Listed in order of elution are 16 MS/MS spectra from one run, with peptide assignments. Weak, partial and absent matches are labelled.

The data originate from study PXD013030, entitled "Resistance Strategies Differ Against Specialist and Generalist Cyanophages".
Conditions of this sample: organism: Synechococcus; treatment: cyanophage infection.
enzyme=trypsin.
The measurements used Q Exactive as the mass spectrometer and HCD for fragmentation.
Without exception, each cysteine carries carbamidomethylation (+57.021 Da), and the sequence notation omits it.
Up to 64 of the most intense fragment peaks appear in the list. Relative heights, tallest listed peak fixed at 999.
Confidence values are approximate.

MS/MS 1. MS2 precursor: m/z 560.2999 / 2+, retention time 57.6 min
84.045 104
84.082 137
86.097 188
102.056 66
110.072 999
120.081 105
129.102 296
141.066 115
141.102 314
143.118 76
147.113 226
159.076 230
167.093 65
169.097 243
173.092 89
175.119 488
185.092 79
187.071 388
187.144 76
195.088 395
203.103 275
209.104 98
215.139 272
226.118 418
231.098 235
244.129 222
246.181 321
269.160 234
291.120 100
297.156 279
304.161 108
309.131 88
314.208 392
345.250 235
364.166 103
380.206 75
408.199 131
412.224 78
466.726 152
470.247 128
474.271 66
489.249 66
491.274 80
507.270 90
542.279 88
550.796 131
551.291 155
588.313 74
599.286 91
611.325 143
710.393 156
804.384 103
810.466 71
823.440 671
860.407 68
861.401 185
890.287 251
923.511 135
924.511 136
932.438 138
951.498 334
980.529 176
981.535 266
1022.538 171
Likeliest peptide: HGNVVHLGER with an M+2 precursor, probability 99%
Measured neutral mass: 1118.585 Da (M+2 peak)
Annotation: 175.119 y1, 304.161 y2, 474.271 y4, 611.325 y5, 710.393 y6, 923.511 y8, 980.529 y9, 195.088 b2, 309.131 b3, 408.199 b4, 507.270 b5, 291.120 b3-H2O, 167.093 a2, 380.206 a4, 84.045 E-H2O immonium, 86.097 L/I immonium, 102.056 E immonium, 110.072 H immonium, 924.511 y8 isotope, 981.535 y9 isotope

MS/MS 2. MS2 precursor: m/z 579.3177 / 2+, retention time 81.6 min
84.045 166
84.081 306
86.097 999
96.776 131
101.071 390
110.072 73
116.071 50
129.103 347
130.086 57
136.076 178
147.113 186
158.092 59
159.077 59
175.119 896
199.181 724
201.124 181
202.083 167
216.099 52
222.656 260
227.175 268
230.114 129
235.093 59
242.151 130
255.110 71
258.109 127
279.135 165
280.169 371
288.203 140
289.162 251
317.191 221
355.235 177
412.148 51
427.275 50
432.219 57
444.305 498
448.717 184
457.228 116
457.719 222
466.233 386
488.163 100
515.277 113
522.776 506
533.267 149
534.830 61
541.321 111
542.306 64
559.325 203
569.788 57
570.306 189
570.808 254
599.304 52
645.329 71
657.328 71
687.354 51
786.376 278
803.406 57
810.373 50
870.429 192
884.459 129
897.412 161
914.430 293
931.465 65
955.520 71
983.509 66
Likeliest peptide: LLQEDDRIR, probability 99%
Mass error: +0.7 ppm | Measured neutral mass: 1156.621 Da | Specificity: one end was not made by the enzyme
Annotation: 175.119 y1, 288.203 y2, 444.305 y3, 280.169 y4++, 803.406 y6, 931.465 y7, 466.233 y7++, 522.776 y8++, 227.175 b2, 355.235 b3, 599.304 b5, 870.429 b7, 983.509 b8, 158.092 y1-NH3, 427.275 y3-NH3, 541.321 y4-H2O, 542.306 y4-NH3, 657.328 y5-NH3, 786.376 y6-NH3, 914.430 y7-NH3, 457.228 y7-H2O++, 457.719 y7-NH3++, 199.181 a2, 955.520 a8, 570.808 parent-NH3++, 230.114 internal QE-CO, 242.151 internal LQ, 258.109 internal QE, 488.163 internal QEDD, 84.045 E-H2O immonium, 86.097 L/I immonium, 101.071 Q immonium

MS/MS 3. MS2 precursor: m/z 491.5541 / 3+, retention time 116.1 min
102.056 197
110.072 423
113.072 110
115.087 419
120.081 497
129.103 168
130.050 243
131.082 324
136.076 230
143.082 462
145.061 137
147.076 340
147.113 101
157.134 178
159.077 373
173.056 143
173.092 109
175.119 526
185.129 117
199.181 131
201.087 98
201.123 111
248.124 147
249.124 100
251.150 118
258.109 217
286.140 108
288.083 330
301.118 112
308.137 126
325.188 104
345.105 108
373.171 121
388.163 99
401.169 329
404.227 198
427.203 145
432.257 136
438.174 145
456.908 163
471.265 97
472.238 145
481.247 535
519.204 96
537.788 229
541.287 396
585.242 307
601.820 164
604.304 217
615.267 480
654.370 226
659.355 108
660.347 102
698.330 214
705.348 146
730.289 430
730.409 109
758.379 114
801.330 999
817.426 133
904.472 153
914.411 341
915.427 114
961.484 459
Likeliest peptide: TGN(+0.98)GDLIADGMHDR, probability 90%
Mass error: +2.9 ppm | Measured neutral mass: 1471.640 Da
Annotation: 175.119 y1, 427.203 y3, 615.267 y5, 308.137 y5++, 730.289 y6, 801.330 y7, 401.169 y7++, 914.411 y8, 159.077 b2, 131.082 a2, 286.140 internal GDL, 288.083 internal N(+0.98)GD, 345.105 internal GN(+0.98)GD, 110.072 H immonium

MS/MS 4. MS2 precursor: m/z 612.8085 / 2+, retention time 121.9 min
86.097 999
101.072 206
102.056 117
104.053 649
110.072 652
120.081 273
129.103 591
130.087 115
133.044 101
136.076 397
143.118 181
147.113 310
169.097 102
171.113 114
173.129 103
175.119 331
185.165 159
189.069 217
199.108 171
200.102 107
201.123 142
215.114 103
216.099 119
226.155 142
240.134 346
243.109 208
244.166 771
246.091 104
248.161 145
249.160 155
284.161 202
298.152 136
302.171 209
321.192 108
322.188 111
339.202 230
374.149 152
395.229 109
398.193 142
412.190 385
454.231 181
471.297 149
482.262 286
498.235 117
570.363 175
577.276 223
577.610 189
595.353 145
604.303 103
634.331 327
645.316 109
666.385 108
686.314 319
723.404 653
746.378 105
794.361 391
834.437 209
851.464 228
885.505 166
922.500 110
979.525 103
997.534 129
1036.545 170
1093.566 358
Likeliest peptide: MGGGAQGALSFTK, probability 99%
Mass error: +4.6 ppm | Measured neutral mass: 1223.602 Da | Specificity: one end was not made by the enzyme
Annotation: 147.113 y1, 248.161 y2, 395.229 y3, 482.262 y4, 666.385 y6, 723.404 y7, 851.464 y8, 922.500 y9, 979.525 y10, 1036.545 y11, 1093.566 y12, 189.069 b2, 246.091 b3, 374.149 b5, 129.103 y1-H2O, 130.087 y1-NH3, 834.437 y8-NH3, 243.109 internal GGGA, 86.097 L/I immonium, 101.072 Q immonium, 104.053 M immonium, 120.081 F immonium

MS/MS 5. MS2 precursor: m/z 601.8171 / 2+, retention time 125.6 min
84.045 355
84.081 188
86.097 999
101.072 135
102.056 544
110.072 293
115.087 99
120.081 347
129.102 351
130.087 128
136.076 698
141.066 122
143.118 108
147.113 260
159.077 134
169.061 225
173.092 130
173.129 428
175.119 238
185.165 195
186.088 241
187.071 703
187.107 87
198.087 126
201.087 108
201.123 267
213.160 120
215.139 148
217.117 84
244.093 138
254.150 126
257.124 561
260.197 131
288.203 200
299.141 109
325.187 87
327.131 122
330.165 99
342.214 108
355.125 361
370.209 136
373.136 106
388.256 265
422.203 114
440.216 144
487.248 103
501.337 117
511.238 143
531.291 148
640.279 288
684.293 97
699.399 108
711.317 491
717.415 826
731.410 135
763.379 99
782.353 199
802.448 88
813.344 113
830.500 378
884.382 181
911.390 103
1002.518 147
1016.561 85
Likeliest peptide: no reliable match
Measured neutral mass: 1201.620 Da

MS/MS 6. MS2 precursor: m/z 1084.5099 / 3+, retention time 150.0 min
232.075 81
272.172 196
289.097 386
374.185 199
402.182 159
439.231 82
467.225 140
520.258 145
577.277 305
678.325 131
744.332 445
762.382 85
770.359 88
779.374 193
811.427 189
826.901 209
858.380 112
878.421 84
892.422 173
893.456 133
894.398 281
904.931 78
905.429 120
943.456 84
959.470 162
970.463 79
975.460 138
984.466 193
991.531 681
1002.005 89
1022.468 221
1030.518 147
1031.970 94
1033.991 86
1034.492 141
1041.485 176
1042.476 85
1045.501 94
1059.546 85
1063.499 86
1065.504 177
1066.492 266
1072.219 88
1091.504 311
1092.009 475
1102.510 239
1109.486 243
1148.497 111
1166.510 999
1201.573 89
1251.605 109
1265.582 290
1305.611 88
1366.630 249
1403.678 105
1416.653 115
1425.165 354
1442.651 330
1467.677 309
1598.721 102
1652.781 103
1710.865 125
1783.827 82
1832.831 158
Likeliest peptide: ACGLPGVRPGTSCEPIMTTVGSQDTTGPM(+15.99)TR with an M+1 precursor, probability 90%; alternatively ACGLPGVRPGTSCEPIMTTVGSQDTTGP(+15.99)MTR with an M+1 precursor, probability 10%
Localization is not certain.
Measured neutral mass: 3250.508 Da (M+1 peak)
Annotation (best match): 520.258 y4, 577.277 y5, 678.325 y6, 779.374 y7, 894.398 y8, 1022.468 y9, 1109.486 y10, 1166.510 y11, 1265.582 y12, 1366.630 y13, 1467.677 y14, 1598.721 y15, 904.931 y17++, 1425.165 y27++, 232.075 b2, 289.097 b3, 402.182 b4, 811.427 b8, 1442.651 b14, 770.359 b15++, 1652.781 b16, 826.901 b16++, 1783.827 b17, 892.422 b17++, 1102.510 y11-CH4SO, 1148.497 y11-H2O, 1403.678 y14-CH4SO, 1416.653 y27-NH3++, 984.466 b19-H2O++, 1033.991 b20-H2O++, 1034.492 b20-NH3++, 374.185 a4, 905.429 y17++ isotope

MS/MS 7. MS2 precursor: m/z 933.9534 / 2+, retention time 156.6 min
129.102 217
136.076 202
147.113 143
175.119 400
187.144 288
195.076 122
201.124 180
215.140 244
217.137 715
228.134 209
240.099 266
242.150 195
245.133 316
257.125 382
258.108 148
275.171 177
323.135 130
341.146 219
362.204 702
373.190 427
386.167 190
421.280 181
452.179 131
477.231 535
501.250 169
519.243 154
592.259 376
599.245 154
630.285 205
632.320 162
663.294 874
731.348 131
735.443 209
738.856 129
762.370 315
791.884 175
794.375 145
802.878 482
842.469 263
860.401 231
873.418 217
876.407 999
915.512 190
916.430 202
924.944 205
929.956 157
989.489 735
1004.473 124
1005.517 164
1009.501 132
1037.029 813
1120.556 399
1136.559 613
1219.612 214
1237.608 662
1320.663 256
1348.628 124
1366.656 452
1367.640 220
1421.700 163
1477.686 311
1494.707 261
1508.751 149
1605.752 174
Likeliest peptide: MIQQETFLNVADN(+0.98)SGAK, probability 99%
Mass error: +5.0 ppm | Measured neutral mass: 1865.892 Da
Annotation: 147.113 y1, 275.171 y3, 362.204 y4, 477.231 y5, 592.259 y6, 663.294 y7, 762.370 y8, 876.407 y9, 989.489 y10, 1136.559 y11, 1237.608 y12, 1366.656 y13, 1494.707 y14, 245.133 b2, 373.190 b3, 501.250 b4, 630.285 b5, 731.348 b6, 129.102 y1-H2O, 201.124 y2-NH3, 1219.612 y12-H2O, 1348.628 y13-H2O, 1477.686 y14-NH3, 738.856 y14-H2O++, 1605.752 y15-NH3, 802.878 y15-H2O++, 860.401 b7-H2O, 217.137 a2, 924.944 parent-H2O++, 228.134 internal LN, 240.099 internal QE-H2O, 242.150 internal IQ, 257.125 internal QQ, 258.108 internal QE, 386.167 internal QQE

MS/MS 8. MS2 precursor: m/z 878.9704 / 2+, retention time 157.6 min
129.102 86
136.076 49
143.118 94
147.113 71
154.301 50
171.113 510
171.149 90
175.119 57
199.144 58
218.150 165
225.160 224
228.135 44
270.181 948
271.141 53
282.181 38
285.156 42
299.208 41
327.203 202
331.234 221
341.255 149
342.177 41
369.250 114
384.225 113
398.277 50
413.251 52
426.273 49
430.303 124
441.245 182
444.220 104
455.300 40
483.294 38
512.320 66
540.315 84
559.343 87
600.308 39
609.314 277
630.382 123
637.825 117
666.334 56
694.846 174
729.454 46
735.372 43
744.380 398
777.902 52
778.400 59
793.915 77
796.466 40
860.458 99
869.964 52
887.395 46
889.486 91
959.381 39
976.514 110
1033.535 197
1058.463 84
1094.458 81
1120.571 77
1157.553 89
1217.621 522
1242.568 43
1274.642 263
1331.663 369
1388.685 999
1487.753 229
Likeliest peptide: VAVVGGGPAGSCAAE(+14.02)TLVK, probability 35%
Measured neutral mass: 1755.926 Da
Annotation: 147.113 y1, 1120.571 y11, 1217.621 y12, 609.314 y12++, 1274.642 y13, 637.825 y13++, 1331.663 y14, 666.334 y14++, 1388.685 y15, 694.846 y15++, 1487.753 y16, 744.380 y16++, 793.915 y17++, 171.113 b2, 270.181 b3, 369.250 b4, 426.273 b5, 483.294 b6, 540.315 b7, 129.102 y1-H2O, 341.255 y3-H2O, 600.308 y12-H2O++, 735.372 y16-H2O++, 143.118 a2, 398.277 a5, 455.300 a6, 512.320 a7, 869.964 parent-H2O++, 171.149 internal VV-CO, 199.144 internal VV, 271.141 internal VGGG, 327.203 internal AVVG

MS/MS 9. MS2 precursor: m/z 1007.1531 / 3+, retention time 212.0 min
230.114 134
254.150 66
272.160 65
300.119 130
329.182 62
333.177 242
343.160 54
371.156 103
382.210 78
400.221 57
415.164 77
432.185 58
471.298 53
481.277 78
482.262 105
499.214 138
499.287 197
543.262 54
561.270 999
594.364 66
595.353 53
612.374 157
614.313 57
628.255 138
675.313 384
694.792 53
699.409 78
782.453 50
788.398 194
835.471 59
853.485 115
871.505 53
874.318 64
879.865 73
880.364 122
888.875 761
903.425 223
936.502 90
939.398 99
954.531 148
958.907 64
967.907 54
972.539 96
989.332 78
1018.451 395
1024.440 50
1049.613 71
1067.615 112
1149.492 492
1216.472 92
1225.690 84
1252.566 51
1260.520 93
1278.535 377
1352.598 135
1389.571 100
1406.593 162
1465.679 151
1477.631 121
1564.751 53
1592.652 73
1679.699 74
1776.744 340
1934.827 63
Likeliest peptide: GLTQVLSTATLGTPSDAQEM(+15.99)DDLNPSPDK with an M+2 precursor, probability 80%
Measured neutral mass: 3018.437 Da (M+2 peak)
Annotation: 272.160 b3, 400.221 b4, 499.287 b5, 612.374 b6, 699.409 b7, 871.505 b9, 972.539 b10, 254.150 b3-H2O, 382.210 b4-H2O, 481.277 b5-H2O, 482.262 b5-NH3, 594.364 b6-H2O, 595.353 b6-NH3, 782.453 b8-H2O, 853.485 b9-H2O, 954.531 b10-H2O, 1067.615 b11-H2O, 1225.690 b13-H2O

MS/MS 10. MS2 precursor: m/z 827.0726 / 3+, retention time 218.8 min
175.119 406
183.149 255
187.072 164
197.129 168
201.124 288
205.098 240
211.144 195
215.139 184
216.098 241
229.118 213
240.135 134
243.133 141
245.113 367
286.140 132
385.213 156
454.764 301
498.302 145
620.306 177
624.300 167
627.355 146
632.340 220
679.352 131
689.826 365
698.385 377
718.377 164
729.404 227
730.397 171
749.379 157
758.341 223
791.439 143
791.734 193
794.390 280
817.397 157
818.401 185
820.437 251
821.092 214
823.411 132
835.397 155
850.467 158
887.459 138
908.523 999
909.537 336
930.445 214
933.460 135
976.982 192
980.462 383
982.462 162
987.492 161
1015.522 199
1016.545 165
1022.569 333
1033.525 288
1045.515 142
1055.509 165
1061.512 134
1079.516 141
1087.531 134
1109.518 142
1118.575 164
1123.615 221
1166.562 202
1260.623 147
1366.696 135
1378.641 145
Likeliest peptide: FGSSQLSQFMDQTNPLAELTHK, probability 99%
Mass error: +4.5 ppm | Measured neutral mass: 2478.196 Da | Specificity: one end was not made by the enzyme
Annotation: 385.213 y3, 498.302 y4, 627.355 y5, 698.385 y6, 908.523 y8, 454.764 y8++, 1022.569 y9, 1123.615 y10, 1366.696 y12, 749.379 y13++, 930.445 y16++, 1166.562 y21++, 205.098 b2, 620.306 b6, 835.397 b8, 982.462 b9, 817.397 b8-H2O

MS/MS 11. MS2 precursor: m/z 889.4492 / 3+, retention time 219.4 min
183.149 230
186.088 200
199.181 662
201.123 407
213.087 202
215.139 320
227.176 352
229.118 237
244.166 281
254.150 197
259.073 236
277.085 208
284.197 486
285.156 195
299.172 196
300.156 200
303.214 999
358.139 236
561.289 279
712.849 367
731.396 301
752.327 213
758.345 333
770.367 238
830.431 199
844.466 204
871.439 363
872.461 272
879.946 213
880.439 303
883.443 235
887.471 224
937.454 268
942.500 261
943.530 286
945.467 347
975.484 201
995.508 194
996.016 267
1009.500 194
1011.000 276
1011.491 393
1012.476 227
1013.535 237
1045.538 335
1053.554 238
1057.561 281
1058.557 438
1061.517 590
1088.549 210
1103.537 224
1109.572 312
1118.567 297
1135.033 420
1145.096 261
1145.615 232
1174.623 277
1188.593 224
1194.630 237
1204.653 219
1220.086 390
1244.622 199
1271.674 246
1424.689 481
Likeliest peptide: IIGIM(+15.99)TFDDGGEVDDKVIAVLADDK with an M+1 precursor, probability 50%; alternatively IIGIM(+15.99)TFDDGGEVDDKVIAVIADDK with an M+1 precursor, probability 50%
Leucine and isoleucine cannot be told apart here.
Measured neutral mass: 2665.326 Da (M+1 peak)
Annotation (best match): 561.289 y5, 731.396 y7, 879.946 y17++, 937.454 y18++, 1011.000 y19++, 1061.517 y20++, 1135.033 y21++, 1220.086 y23++, 227.176 b2, 284.197 b3, 1109.572 b21++, 1145.096 b22++, 871.439 y17-NH3++, 199.181 a2, 883.443 parent-NH3+++, 300.156 internal LAD

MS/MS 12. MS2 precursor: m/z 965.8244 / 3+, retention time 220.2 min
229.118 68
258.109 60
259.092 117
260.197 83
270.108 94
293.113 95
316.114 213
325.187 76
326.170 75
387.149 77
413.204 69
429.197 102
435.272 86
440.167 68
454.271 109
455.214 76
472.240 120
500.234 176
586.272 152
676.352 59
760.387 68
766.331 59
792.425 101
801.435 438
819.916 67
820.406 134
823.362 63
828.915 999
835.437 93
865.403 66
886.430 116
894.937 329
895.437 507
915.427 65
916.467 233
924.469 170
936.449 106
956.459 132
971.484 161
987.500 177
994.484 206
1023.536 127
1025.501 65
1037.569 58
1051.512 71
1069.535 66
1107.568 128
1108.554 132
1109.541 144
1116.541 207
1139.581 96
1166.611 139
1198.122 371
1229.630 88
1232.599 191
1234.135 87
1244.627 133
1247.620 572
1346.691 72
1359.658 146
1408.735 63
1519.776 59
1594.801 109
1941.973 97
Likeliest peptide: GEGLKPLEQ(+0.98)PPLFEEIEADPELSDLK with an M+1 precursor, probability 75%; alternatively GEGLKPLEQPPLFEEIEADPELSDLK with an M+2 precursor, probability 15%
Either deamidation, or the instrument picked a heavier isotope.
Measured neutral mass: 2894.451 Da (M+1 peak)
Annotation (best match): 260.197 y2, 801.435 y7, 916.467 y8, 987.500 y9, 1116.541 y10, 1229.630 y11, 1941.973 y17, 971.484 y17++, 1519.776 b14-NH3, 760.387 b14-NH3++

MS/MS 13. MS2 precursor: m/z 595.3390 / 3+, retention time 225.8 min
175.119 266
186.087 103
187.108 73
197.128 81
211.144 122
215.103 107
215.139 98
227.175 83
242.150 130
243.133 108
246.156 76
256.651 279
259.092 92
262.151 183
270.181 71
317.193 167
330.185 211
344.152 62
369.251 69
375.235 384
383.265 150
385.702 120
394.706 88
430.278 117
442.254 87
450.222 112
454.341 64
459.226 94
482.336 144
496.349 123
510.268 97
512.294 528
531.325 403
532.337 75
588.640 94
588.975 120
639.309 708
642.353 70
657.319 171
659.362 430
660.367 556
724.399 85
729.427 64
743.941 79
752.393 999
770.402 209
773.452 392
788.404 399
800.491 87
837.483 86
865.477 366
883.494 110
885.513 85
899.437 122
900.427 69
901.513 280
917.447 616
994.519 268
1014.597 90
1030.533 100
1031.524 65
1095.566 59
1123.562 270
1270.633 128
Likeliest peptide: VDVSQQLLQLETLAAR, probability 99%
Mass error: +6.3 ppm | Measured neutral mass: 1782.995 Da | Specificity: one end was not made by the enzyme
Annotation: 175.119 y1, 246.156 y2, 317.193 y3, 430.278 y4, 531.325 y5, 660.367 y6, 773.452 y7, 901.513 y8, 1014.597 y9, 215.103 b2, 657.319 b6, 770.402 b7, 883.494 b8, 642.353 y6-H2O, 442.254 y8-H2O++, 639.309 b6-H2O, 752.393 b7-H2O, 865.477 b8-H2O, 994.519 b9-NH3, 187.108 a2, 197.128 internal TL-H2O, 215.139 internal TL, 227.175 internal LL, 242.150 internal QL, 243.133 internal LE

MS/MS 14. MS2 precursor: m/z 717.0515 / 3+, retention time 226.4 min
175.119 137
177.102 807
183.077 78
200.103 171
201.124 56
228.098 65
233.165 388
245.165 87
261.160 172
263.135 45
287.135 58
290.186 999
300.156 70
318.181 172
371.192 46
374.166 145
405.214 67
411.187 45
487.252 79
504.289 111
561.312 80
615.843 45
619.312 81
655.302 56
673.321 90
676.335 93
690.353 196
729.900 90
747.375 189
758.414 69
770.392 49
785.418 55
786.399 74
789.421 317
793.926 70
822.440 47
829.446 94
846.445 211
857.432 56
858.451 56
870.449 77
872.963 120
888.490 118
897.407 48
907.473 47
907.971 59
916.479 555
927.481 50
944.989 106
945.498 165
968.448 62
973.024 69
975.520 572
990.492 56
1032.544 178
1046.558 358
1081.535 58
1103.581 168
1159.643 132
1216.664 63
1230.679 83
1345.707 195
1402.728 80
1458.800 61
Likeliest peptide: FPYGEAITAEKLARVGAAER, probability 25%; alternatively LLLDNRDQLLDAMVQELK with a sodium ion in place of a proton (+21.982 Da) (unlocalised), probability 10%
Different peptides fit this precursor.
Measured neutral mass: 2148.133 Da
Annotation (best match): 175.119 y1, 758.414 y7, 287.135 y2-NH3

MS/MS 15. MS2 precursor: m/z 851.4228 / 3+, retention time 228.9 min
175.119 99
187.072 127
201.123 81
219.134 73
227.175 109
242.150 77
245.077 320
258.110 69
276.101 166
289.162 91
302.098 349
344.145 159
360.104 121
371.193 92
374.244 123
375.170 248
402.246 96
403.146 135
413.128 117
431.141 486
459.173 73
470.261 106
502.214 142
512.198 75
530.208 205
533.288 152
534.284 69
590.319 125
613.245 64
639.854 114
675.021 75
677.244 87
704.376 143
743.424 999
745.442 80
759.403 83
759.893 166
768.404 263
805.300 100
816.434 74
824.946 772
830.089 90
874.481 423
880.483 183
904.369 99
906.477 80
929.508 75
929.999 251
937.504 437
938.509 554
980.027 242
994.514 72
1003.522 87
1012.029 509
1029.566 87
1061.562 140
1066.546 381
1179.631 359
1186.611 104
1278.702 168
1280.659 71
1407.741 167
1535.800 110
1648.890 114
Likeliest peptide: none found
Measured neutral mass: 2551.247 Da

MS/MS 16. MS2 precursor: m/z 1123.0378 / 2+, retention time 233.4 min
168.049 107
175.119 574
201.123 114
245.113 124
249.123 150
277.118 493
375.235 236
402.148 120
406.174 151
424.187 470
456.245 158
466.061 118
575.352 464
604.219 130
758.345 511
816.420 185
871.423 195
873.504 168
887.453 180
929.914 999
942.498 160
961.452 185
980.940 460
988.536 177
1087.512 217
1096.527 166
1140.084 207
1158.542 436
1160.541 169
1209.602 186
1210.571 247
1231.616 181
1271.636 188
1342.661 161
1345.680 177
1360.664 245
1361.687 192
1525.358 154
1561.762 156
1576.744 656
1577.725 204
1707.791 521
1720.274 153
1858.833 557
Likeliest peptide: EFFIMSEENEDGQLSLSIR with an M+1 precursor, probability 99%
Measured neutral mass: 2244.061 Da (M+1 peak)
Annotation: 175.119 y1, 375.235 y3, 575.352 y5, 873.504 y8, 988.536 y9, 1231.616 y11, 1360.664 y12, 1576.744 y14, 1707.791 y15, 277.118 b2, 424.187 b3, 1342.661 y12-H2O, 406.174 b3-H2O, 249.123 a2